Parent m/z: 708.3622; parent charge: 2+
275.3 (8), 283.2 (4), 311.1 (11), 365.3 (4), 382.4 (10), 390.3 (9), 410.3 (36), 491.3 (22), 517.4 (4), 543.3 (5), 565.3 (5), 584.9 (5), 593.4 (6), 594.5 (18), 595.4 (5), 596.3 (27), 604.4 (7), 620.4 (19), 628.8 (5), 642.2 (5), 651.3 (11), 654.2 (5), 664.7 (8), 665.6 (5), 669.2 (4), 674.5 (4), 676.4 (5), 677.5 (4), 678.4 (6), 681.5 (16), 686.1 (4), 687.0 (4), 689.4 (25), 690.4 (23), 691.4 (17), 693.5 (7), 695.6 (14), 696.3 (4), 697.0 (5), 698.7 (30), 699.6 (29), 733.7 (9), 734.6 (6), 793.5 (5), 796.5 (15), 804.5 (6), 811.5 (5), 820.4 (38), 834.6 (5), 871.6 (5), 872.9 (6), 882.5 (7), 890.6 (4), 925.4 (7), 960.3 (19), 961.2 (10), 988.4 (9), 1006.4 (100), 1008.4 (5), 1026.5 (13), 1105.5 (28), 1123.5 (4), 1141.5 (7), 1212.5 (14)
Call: GGPVVWLSETDAGK
Confidence: secure
Mods: none; Chemical formula: C63H98N16O21; Calculated mass: 1414.7092 Da; Error: +0.4 ppm; Order not fixed by the main ion series: P3-V4, L7-S8, G13-K14
What each peak is:
275.3 y3
283.2 a4
311.1 b4
382.4 a5
390.3 y4
410.3 b5
491.3 y5
596.3 b6
620.4 y6
651.3 y12++
681.5 a7
689.4 y7-H2O
796.5 b8
820.4 y8
925.4 b9
988.4 y9-H2O
1006.4 y9
1008.4 b10-H2O
1026.5 b10
1105.5 y10
1123.5 b11-H2O
1141.5 b11
1212.5 b12

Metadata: The study's record names Bathymodiolus thermophilus and Bathymodiolus azoricus. The sample: material: gill tissue. The protease here was trypsin. Fragment masses are of low resolution, good to about 0.5 m/z.